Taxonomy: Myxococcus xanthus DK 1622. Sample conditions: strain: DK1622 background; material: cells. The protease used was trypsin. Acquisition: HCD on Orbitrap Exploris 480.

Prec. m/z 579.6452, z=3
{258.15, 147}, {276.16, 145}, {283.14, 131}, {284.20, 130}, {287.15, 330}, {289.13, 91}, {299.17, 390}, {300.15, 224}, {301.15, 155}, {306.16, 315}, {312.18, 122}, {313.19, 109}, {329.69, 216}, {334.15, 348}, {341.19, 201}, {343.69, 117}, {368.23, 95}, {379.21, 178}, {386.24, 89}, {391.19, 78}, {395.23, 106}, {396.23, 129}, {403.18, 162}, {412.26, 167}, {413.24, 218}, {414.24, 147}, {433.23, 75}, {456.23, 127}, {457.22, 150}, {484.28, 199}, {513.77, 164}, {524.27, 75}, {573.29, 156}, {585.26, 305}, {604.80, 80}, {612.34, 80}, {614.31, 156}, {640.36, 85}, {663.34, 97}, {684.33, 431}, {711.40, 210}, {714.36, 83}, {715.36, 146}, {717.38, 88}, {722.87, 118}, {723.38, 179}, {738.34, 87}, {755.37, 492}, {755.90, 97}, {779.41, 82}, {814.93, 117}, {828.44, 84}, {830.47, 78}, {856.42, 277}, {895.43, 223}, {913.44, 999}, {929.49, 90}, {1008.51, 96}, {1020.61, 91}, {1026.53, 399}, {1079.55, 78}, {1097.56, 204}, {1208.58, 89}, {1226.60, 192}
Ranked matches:
  VQALVEALGTAVEDGHK, probability 99%
Calculated mass: 1735.9105 Da
Precursor error: +1.9 ppm
Cleavages seen: 12 of 16
Species: Myxococcus xanthus
Fragment matches:
{258.15, 147} <none>, {276.16, 145} <none>, {283.14, 131} <none>, {284.20, 130} <none>, {287.15, 330} <none>, {289.13, 91} <none>, {299.17, 390} <b3>, {300.15, 224} <int VEA>, {301.15, 155} <none>, {306.16, 315} <none>, {312.18, 122} <none>, {313.19, 109} <int QAL>, {329.69, 216} <none>, {334.15, 348} <y6-NH3 2+>, {341.19, 201} <y3>, {343.69, 117} <none>, {368.23, 95} <none>, {379.21, 178} <none>, {386.24, 89} <none>, {391.19, 78} <none>, {395.23, 106} <b4-NH3>, {396.23, 129} <none>, {403.18, 162} <none>, {412.26, 167} <b4>, {413.24, 218} <int ALVE>, {414.24, 147} <none>, {433.23, 75} <none>, {456.23, 127} <y4>, {457.22, 150} <y9 2+>, {484.28, 199} <none>, {513.77, 164} <y10 2+>, {524.27, 75} <none>, {573.29, 156} <none>, {585.26, 305} <y5>, {604.80, 80} <y12-H2O 2+>, {612.34, 80} <none>, {614.31, 156} <none>, {640.36, 85} <b6>, {663.34, 97} <y13 2+>, {684.33, 431} <y6>, {711.40, 210} <b7>, {714.36, 83} <none>, {715.36, 146} <none>, {717.38, 88} <none>, {722.87, 118} <none>, {723.38, 179} <none>, {738.34, 87} <y7-NH3>, {755.37, 492} <y7>, {755.90, 97} <none>, {779.41, 82} <none>, {814.93, 117} <none>, {828.44, 84} <none>, {830.47, 78} <none>, {856.42, 277} <y8>, {895.43, 223} <y9-H2O>, {913.44, 999} <y9>, {929.49, 90} <none>, {1008.51, 96} <y10-H2O>, {1020.61, 91} <none>, {1026.53, 399} <y10>, {1079.55, 78} <y11-H2O>, {1097.56, 204} <y11>, {1208.58, 89} <y12-H2O>, {1226.60, 192} <y12>